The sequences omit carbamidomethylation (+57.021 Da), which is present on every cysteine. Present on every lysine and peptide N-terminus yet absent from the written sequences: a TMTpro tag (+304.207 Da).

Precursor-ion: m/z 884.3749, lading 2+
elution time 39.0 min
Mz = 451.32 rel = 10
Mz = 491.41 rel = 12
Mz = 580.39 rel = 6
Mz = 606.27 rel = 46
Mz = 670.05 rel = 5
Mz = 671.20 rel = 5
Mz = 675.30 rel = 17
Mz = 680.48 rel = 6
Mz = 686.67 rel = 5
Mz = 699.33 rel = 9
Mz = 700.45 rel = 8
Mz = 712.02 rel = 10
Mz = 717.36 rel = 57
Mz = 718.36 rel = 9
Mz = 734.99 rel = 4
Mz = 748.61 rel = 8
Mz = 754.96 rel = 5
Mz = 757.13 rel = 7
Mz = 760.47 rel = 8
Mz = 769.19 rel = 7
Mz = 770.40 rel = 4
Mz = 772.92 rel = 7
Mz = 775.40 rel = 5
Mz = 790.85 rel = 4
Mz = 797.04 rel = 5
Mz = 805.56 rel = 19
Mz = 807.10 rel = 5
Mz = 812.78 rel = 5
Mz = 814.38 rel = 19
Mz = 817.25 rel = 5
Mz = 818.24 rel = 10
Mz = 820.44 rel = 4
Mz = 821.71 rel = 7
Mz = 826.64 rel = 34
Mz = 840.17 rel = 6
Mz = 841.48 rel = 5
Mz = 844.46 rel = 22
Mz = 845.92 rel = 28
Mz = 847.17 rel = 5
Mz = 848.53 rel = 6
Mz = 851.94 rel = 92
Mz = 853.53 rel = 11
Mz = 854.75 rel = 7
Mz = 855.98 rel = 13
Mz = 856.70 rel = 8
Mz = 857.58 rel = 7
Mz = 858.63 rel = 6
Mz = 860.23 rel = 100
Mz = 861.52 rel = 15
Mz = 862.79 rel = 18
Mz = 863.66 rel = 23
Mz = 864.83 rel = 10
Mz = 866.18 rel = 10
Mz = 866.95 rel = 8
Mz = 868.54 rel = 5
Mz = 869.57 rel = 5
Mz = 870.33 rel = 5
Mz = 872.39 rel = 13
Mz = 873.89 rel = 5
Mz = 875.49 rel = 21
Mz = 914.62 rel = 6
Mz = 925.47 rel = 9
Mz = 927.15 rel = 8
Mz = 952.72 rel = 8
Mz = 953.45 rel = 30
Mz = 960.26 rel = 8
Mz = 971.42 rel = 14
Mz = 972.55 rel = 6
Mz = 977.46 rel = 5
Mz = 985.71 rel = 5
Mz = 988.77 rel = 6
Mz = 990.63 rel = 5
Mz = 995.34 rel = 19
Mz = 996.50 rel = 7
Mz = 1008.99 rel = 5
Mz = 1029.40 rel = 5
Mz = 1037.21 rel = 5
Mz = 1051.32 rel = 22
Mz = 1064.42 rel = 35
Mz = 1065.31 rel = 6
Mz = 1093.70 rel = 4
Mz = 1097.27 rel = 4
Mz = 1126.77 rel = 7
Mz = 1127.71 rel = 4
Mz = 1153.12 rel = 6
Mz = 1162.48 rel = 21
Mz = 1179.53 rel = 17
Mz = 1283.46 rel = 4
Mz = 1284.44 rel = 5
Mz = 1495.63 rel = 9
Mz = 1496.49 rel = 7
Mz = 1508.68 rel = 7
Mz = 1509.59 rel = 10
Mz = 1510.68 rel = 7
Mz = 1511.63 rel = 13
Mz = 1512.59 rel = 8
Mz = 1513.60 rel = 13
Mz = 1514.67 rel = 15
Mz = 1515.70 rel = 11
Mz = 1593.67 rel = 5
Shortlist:
1. WDS(+79.97)YDNFSGHR (prob. 99%)
Monoisotopic mass: 1766.7375 Da
Mass error: -1.2 ppm
Intensity explained: 31%
Bond coverage: 5 of 10
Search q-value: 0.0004
Species: Mus musculus
Measured neutral mass: 1766.735 Da
Order taken from the database: Y4-D5, N6-H10
Peak identities: 491.41 (b1), 606.27 (b2), 675.30 (b3-H3PO4), 699.33 (y6-H2O), 717.36 (y6), 718.36 (y6 isotope), 814.38 (y7-H2O), 875.49 (parent-H2O(2+)), 953.45 (b5-H3PO4), 977.46 (y8-H2O), 995.34 (y8), 996.50 (y8 isotope), 1051.32 (b5), 1064.42 (y9-H3PO4), 1065.31 (y9-H3PO4 isotope), 1162.48 (y9), 1179.53 (y10-H3PO4), 1284.44 (a7), 1495.63 (b10-H3PO4), 1496.49 (b10-H3PO4 isotope), 1593.67 (b10)

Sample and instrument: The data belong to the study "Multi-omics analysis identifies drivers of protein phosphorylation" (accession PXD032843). The biological source of the sample is Mus musculus. Sample conditions: strain: Collaborative Cross strains (mixed in multiplex); material: kidney; treatment: fasted 6 hours; extract: Fe-NTA phosphopeptide enrichment; multiplexed samples: male and female mice of 58 Collaborative Cross strains plus pooled reference. For digestion, trypsin was used. Fragmented using CID. Expect fragment mass errors of up to 0.5 m/z.